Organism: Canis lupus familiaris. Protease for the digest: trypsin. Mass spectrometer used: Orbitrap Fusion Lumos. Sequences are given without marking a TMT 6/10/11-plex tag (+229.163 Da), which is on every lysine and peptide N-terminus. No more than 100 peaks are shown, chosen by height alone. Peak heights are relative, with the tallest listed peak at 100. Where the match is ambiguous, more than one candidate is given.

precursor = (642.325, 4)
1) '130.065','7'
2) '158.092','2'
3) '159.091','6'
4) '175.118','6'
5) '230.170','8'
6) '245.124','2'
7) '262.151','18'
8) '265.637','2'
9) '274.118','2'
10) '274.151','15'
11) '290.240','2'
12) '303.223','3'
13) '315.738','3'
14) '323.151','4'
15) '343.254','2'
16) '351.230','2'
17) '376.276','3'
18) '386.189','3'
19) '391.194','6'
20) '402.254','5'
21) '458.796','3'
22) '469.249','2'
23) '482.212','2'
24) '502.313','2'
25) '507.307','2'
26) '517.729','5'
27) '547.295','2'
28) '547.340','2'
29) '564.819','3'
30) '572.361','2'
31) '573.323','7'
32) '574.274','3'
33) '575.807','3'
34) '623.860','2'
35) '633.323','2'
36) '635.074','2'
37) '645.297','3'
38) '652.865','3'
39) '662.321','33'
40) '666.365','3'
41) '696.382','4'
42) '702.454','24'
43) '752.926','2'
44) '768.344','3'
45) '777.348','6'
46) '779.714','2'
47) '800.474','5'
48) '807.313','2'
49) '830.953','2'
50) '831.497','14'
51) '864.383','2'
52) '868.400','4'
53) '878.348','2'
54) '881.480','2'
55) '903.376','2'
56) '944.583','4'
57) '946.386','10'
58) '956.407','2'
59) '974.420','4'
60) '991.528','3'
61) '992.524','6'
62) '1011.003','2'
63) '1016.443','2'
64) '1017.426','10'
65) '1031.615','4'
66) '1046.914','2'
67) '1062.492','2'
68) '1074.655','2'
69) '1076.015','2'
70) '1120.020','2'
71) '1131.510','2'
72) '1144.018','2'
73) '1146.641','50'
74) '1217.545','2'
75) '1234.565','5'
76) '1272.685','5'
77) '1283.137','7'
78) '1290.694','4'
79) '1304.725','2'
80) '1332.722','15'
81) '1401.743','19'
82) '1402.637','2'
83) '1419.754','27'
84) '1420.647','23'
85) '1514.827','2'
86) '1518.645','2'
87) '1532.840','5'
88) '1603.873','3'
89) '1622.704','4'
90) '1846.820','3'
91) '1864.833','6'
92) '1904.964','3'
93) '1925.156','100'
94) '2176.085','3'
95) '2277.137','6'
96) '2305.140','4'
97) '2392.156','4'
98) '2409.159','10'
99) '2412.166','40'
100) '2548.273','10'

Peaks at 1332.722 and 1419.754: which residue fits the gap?
The peaks are 87.032 apart, matching serine (S) with residue mass 87.032.

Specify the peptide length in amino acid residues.
Its length is 18 residues.

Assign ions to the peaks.
- 175.118: y1 +R
- 262.151: y2 +S
- 391.194: y3 +E
- 547.295: y4 +R
- 274.151: y4^2
- 662.321: y5 +D
- 777.348: y6 +D
- 482.212: y8^2 +GE
- 517.729: y9^2 +A
- 574.274: y10^2 +L
- 1234.565: y11 +S
- 1420.647: y12 +W
- 768.344: y13^2 +D
- 1622.704: y14 +S
- 868.400: y15^2 +L
- 1864.833: y16 +E
- 702.454: b2 +KD
- 831.497: b3 +E
- 944.583: b4 +L
- 1031.615: b5 +S
- 1146.641: b6 +D
- 1332.722: b7 +W
- 1419.754: b8 +S
- 1532.840: b9 +L
- 1603.873: b10 +A
- 830.953: b11^2 +G
- 1904.964: b13 +ED
- 2176.085: b15 +DR
- 2305.140: b16 +E
- 2392.156: b17 +S
- 158.092: y1-NH3
- 245.124: y2-NH3
- 265.637: y4-NH3^2
- 645.297: y5-NH3
- 323.151: y5-NH3^2
- 946.386: y8-NH3
- 1016.443: y9-H2O
- 1017.426: y9-NH3
- 1217.545: y11-NH3
- 1402.637: y12-H2O
- 1518.645: y13-NH3
- 1846.820: y16-H2O
- 507.307: b5-H2O^2
- 564.819: b6-H2O^2
- 1401.743: b8-H2O
- 1514.827: b9-H2O
- 1304.725: a7
- 2277.137: a16
- 274.118: WS internal
- 159.091: immonium W
- 230.170: cleaved tag

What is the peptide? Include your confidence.
KDELSDWSLAGEDDRESR - 99%

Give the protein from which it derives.
RNA-binding protein FXR1 (FXR1, A0A8C0NGA1), residues 416 to 433.

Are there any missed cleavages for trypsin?
2: after K1 and R15.

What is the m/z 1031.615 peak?
You are looking at b5 at m/z 1031.615, which corresponds to the first 5 residues (KDELS), charge 1+.

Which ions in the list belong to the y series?
y1, y2, y3, y4, y5, y6, y8, y9, y10, y11, y12, y13, y14, y15 and y16.